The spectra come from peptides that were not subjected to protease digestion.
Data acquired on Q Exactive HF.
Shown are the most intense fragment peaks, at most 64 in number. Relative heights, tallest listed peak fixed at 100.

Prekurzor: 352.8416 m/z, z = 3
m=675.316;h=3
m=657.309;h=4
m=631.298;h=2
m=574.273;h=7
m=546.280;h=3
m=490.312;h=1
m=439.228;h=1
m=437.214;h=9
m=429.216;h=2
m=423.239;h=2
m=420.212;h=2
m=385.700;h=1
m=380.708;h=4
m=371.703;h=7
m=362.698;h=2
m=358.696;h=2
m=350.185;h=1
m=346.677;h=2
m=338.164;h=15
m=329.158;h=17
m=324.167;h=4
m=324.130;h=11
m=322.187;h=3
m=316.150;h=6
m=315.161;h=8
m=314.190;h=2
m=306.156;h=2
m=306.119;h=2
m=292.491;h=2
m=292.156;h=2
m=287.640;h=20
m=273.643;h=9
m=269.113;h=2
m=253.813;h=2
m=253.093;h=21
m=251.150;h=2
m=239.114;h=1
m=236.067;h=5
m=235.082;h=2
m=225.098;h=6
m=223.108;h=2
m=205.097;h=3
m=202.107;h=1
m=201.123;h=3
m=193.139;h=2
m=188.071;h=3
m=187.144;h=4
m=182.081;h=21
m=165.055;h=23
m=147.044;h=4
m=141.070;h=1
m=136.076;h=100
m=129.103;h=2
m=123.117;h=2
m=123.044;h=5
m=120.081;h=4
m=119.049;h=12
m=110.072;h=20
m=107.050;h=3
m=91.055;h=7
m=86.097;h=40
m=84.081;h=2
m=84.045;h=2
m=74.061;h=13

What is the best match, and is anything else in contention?
1. DHALHTISY (0.99)

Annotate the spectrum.
| m/z | ion |
|---|---|
| 182.081 | y1+ |
| 269.113 | y2+ |
| 253.093 | b2+ |
| 324.130 | b3+ |
| 437.214 | b4+ |
| 574.273 | b5+ |
| 287.640 | b5++ |
| 675.316 | b6+ |
| 338.164 | b6++ |
| 235.082 | b2-H2O+ |
| 306.119 | b3-H2O+ |
| 657.309 | b6-H2O+ |
| 329.158 | b6-H2O++ |
| 385.700 | b7-H2O++ |
| 429.216 | b8-H2O++ |
| 225.098 | a2+ |
| 546.280 | a5+ |
| 201.123 | int. IS |
| 239.114 | int. HT |
| 251.150 | int. LH |
| 322.187 | int. HAL |
| 439.228 | int. HTIS |
| 74.061 | T immonium |
| 86.097 | L/I immonium |
| 110.072 | H immonium |
| 136.076 | Y immonium |

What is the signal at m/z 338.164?
The m/z 338.164 peak is b6++, meaning the first 6 residues (DHALHT), charge 2+.

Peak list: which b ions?
b2, b3, b4, b5 and b6.

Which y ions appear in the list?
y1 and y2.

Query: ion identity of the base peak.
The ion at m/z 136.076 is Y immonium, corresponding to the immonium ion of tyrosine.